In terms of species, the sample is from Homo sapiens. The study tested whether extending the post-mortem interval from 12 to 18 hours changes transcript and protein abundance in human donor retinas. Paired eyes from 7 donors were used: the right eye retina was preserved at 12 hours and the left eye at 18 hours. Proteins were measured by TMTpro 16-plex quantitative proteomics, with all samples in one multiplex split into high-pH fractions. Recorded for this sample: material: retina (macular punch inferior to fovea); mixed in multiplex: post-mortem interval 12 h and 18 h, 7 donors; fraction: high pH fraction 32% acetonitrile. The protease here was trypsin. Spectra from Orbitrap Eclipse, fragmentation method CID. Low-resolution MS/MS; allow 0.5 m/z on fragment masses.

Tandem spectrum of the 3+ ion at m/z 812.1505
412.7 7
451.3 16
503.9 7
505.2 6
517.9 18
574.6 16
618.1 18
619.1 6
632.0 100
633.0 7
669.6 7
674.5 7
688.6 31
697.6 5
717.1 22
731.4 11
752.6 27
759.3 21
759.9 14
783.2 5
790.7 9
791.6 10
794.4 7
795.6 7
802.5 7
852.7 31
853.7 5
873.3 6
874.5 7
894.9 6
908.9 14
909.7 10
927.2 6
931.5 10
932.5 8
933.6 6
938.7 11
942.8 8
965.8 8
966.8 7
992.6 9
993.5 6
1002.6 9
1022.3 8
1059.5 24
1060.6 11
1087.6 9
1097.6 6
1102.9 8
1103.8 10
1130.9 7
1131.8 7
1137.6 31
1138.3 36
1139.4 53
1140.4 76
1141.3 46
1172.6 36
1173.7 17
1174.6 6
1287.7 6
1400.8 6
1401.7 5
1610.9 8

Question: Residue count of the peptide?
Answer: Peptide length = 17 residues.

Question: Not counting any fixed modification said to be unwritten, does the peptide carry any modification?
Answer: Yes (a TMTpro tag on the N-terminus and a TMTpro tag on K2).

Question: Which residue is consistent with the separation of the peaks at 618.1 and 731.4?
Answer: The spacing of 113.3 matches leucine or isoleucine (L/I), whose residue mass is 113.1.

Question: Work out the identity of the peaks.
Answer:
* 412.7 = b2^2
* 505.2 = y4
* 517.9 = b4^2
* 574.6 = b5^2
* 618.1 = y5
* 619.1 = y5 M+1
* 632.0 = b6^2
* 688.6 = b7^2
* 717.1 = b8^2
* 731.4 = y6
* 752.6 = b9^2
* 802.5 = y7
* 852.7 = b11^2
* 908.9 = b12^2
* 931.5 = y8
* 965.8 = b13^2
* 1002.6 = y9
* 1059.5 = y10
* 1060.6 = y10 M+1
* 1172.6 = y11
* 1173.7 = y11 M+1
* 1287.7 = y12
* 1400.8 = y13
* 1401.7 = y13 M+1
* 1610.9 = y15

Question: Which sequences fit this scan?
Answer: [+304.2071]-SK[+304.2071]PILDLGAEALIMQAR
Posterior probability: 99%

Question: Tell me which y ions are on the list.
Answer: y4, y5, y6, y7, y8, y9, y10, y11, y12, y13 and y15.

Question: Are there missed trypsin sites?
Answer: It has none.